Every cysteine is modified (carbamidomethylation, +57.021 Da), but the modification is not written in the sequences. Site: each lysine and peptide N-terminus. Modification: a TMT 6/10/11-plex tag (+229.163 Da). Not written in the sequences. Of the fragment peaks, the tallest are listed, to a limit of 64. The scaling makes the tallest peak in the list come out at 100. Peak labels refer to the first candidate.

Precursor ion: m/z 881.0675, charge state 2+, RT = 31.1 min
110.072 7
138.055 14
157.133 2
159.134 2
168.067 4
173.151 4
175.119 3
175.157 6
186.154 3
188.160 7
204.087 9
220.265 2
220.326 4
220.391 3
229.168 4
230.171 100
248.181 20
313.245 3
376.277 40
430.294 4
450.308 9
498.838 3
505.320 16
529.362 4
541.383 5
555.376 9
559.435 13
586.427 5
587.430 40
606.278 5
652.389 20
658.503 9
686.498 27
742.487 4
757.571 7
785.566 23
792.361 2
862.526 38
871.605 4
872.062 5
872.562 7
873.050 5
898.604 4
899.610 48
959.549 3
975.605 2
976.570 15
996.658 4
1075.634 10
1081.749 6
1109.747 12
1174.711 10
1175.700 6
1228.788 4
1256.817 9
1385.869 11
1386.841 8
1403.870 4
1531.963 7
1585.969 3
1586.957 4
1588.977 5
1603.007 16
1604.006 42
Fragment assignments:
- y1+, 376.28
- y2+, 505.32
- y3+, 652.39
- y5+, 862.53
- y6+, 976.57
- y7+, 1075.63
- y8+, 1174.71
- b1+, 587.43
- b2+, 686.50
- b3+, 785.57
- b4+, 899.61
- b4++, 450.31
- b5+, 996.66
- b5++, 498.84
- b6+, 1109.75
- b6++, 555.38
- b7+, 1256.82
- b8+, 1385.87
- y6-NH3+, 959.55
- a1+, 559.44
- a2+, 658.50
- a3+, 757.57
- a6+, 1081.75
- parent-H2O++, 872.06
- parent-NH3++, 872.56
- cleaved tag, 230.17
Candidate peptides:
1. KVVNPLFEK - 99%
Taxon: Homo sapiens; Measured neutral mass: 1760.120 Da; Order taken from the database: none

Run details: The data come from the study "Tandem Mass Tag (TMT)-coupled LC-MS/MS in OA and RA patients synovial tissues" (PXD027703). This sample is of Homo sapiens origin. Sample details: run type: fraction series; material: synovial tissue; mixed groups: rheumatoid arthritis pools and osteoarthritis pools; extract: high pH reversed-phase peptide fraction. Digestion enzyme: trypsin. The mass spectrometer used was Q Exactive, with HCD as the fragmentation method.